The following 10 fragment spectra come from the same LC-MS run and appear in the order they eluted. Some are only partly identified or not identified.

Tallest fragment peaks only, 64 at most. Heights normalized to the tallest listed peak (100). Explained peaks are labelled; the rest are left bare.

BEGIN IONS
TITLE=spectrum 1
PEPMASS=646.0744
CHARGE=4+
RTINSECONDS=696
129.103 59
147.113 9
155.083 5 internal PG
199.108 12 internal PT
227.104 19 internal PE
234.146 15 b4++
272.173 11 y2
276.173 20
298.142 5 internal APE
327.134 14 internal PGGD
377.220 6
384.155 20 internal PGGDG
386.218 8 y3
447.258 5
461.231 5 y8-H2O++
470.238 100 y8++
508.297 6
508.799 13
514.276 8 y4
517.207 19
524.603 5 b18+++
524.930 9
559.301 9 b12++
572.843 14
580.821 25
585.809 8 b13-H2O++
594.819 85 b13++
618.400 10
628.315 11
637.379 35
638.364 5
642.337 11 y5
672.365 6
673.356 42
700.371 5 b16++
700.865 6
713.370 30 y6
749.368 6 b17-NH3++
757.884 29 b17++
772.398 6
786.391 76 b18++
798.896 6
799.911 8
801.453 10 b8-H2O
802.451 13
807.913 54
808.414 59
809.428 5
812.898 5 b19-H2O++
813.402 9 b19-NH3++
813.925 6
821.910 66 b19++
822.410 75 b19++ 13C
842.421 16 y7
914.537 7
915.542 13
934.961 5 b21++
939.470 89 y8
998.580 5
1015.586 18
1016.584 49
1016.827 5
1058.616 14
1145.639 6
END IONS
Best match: RPGRPTGPGGPSAPGGDGAPEAQQNPR 99%
PTMs: none; Molecular formula: C106H169N39O37; Error: +5.5 ppm; Explained intensity: 57%; Neutral mass: 2580.268 Da
Likely also present: FKTLKPEGGVSK/2 at m/z 645.87, with y1 147.113, b2 276.173, b3 377.220, y5 447.258, b5 618.400, y7 673.356, y9 914.537, y10 1015.586

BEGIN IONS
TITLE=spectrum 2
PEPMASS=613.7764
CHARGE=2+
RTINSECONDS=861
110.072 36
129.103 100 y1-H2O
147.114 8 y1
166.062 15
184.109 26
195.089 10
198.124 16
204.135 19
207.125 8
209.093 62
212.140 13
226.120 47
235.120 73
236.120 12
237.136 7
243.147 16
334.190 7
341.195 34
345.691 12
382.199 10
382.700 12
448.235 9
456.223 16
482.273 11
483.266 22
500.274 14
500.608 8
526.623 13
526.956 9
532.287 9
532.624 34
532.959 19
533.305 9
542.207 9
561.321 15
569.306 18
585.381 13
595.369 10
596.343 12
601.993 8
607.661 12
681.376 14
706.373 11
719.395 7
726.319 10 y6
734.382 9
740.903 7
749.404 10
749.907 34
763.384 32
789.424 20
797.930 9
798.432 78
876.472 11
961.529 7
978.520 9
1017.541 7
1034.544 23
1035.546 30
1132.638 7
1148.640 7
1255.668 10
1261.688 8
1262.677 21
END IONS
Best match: ATNDVATEM[+15.9949]MK 30%; or ATNDVATEMM[+15.9949]K 30%
The peaks do not settle the modification site.
Neutral mass: 1225.538 Da
Likely also present: NKPHVNIGTIGHIDHGK/3 at m/z 613.00, with y2 204.135, b2 243.147, y3 341.195, y4 456.223, y5 569.306, y7 763.384, y8 876.472, y10 1034.544

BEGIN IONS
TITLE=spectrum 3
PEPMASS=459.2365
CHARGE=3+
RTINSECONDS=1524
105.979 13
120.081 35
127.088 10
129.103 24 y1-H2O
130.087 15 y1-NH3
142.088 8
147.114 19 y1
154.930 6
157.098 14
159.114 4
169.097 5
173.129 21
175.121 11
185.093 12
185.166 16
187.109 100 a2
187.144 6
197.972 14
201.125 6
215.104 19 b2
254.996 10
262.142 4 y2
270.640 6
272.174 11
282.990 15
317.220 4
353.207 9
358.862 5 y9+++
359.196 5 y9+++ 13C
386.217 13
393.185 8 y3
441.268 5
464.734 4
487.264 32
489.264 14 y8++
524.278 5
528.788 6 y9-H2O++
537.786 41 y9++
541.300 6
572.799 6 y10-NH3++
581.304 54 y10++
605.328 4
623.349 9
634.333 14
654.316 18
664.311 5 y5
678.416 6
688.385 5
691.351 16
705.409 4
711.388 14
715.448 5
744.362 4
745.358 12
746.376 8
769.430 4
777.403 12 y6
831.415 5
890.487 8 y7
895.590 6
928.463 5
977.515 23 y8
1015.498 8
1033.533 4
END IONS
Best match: DVSPSIIRDMDK 99%
PTMs: none; Molecular formula: C57H98N16O21S; Error: +4.6 ppm; Explained intensity: 45%; Neutral mass: 1374.688 Da

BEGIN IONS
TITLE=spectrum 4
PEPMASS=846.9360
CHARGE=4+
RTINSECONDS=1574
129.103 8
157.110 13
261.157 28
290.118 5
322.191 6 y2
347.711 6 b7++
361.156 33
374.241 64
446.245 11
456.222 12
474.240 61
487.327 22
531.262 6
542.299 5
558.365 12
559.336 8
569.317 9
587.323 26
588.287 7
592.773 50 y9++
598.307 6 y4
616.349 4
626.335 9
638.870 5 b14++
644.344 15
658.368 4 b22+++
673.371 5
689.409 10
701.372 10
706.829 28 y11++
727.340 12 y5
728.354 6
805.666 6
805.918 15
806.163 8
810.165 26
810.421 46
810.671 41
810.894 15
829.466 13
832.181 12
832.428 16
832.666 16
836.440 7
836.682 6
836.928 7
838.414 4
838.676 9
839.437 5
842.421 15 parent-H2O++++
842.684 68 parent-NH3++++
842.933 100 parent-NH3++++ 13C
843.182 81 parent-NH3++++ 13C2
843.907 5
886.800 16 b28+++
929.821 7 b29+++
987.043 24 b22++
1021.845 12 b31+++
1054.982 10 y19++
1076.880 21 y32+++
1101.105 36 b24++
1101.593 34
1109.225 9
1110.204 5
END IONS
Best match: RPAAAARPSGAAAKPASGVGIDLDARDDEFERF 90%
PTMs: none; Molecular formula: C145H230N46O48; Error: +5.3 ppm; Explained intensity: 42%; Neutral mass: 3383.715 Da

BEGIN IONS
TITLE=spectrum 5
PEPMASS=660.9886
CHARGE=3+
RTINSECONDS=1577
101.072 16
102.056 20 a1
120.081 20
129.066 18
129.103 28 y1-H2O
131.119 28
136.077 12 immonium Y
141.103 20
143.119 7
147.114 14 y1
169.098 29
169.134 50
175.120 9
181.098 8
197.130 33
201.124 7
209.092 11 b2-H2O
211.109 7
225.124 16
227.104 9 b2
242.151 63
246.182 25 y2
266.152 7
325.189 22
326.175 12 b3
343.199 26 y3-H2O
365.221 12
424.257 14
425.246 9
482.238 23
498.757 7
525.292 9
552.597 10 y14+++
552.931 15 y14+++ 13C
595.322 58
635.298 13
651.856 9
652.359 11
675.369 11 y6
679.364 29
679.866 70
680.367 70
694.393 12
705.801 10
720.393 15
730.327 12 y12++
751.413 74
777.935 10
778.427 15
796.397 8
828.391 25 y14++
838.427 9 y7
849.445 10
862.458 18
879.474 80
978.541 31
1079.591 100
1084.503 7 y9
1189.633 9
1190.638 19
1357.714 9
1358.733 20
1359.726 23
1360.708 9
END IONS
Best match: EPVPVEVM[+15.9949]DMYGEKDVK 85%
PTMs: oxidation on M8; Molecular formula: C86H137N19O30S2; Error: +11.1 ppm; Explained intensity: 17%; Neutral mass: 1979.944 Da
Likely also present: LQTVQGVISYGR/2 at m/z 660.87, with y1 175.120, b2 242.151, y4 482.238, y5 595.322, y6 694.393, y7 751.413, y8 879.474, y9 978.541, y10 1079.591

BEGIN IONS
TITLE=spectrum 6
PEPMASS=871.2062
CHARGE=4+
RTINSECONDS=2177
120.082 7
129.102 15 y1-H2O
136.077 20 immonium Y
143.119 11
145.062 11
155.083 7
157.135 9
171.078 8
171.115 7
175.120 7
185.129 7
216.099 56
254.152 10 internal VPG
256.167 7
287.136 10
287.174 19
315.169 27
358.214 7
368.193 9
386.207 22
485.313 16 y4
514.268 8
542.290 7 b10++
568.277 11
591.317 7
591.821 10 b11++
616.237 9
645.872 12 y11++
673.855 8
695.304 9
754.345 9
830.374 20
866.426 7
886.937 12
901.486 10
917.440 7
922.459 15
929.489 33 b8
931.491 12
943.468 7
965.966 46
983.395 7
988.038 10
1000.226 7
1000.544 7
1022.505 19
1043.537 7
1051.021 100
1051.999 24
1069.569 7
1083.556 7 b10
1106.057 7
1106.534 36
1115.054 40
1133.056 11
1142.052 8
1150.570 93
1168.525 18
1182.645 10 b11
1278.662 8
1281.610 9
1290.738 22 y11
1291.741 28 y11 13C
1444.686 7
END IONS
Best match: KLRADDMVPGVYYDAQGVNVPVMVEHLPLQK 60%
Neutral mass: 3480.796 Da

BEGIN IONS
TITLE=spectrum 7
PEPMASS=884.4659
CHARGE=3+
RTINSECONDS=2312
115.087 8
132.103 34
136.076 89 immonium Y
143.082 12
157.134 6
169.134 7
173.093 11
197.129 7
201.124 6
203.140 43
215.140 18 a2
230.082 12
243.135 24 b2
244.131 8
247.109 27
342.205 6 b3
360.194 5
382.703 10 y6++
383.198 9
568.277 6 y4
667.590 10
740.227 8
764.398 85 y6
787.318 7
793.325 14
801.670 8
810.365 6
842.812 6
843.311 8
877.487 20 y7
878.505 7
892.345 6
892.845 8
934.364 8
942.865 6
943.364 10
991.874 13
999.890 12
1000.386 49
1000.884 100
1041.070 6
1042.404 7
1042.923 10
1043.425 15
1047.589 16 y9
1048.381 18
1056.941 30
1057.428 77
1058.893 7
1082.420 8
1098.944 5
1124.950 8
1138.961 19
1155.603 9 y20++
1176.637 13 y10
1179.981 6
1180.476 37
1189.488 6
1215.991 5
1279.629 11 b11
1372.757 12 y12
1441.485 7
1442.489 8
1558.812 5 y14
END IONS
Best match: ELVTEYVMKGEPVEGIIPVTYER 90%
PTMs: none; Molecular formula: C120H191N27O38S; Error: +7.3 ppm; Explained intensity: 30%; Neutral mass: 2650.376 Da

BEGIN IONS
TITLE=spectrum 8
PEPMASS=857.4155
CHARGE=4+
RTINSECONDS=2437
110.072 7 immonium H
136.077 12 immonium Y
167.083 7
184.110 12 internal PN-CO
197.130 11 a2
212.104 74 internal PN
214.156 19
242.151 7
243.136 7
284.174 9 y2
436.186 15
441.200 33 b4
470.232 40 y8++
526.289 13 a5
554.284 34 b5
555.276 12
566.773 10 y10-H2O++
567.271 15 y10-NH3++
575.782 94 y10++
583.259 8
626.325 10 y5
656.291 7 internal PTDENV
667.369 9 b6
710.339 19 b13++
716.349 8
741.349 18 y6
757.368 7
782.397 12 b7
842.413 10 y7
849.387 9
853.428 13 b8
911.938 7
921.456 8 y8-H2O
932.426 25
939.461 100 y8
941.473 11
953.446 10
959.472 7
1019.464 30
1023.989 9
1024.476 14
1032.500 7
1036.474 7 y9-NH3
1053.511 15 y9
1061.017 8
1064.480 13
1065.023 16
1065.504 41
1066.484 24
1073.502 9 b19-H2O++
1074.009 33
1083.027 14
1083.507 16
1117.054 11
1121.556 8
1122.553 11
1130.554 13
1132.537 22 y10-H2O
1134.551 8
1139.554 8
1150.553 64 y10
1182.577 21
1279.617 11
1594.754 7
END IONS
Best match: [-17.0265]-QITDLLDAAGM[+15.9949]KYHVYDETIPNPTDENVHK 90%
PTMs: cyclisation to pyroglutamate on the N-terminus and oxidation on M11; Molecular formula: C150H228N38O52S; Error: +7.1 ppm; Explained intensity: 59%; Neutral mass: 3425.633 Da

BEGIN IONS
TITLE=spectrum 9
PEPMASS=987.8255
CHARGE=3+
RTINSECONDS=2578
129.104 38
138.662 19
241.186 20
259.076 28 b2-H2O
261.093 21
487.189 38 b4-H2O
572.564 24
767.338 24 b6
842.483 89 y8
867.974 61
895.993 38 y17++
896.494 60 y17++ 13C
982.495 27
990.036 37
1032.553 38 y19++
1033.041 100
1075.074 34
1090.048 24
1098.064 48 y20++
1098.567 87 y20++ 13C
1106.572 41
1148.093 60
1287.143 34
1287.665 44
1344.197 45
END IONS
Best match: EM[+15.9949]LDYVMSWGPMLLGHKDPDVTAAIR 60%
Neutral mass: 2960.455 Da

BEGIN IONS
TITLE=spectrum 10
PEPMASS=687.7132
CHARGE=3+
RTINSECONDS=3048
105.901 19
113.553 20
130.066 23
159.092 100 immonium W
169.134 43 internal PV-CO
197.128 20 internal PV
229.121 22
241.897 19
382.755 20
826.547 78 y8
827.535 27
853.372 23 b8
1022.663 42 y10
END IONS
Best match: M[+15.9949]TLADGTFWPVPVVLAVTK 60%
Neutral mass: 2060.118 Da

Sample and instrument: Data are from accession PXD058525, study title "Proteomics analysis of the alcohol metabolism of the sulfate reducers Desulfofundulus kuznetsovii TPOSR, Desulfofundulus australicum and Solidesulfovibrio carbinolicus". Conditions of this sample: material: cells; genotype: wild type; treatment: electron donor: methanol; dose: 20 mM; medium: sulfate basal medium with cobalt and vitamin B12; time: mid-exponential phase. The digestion used trypsin. Fragmentation: HCD; instrument: Orbitrap Exploris 480.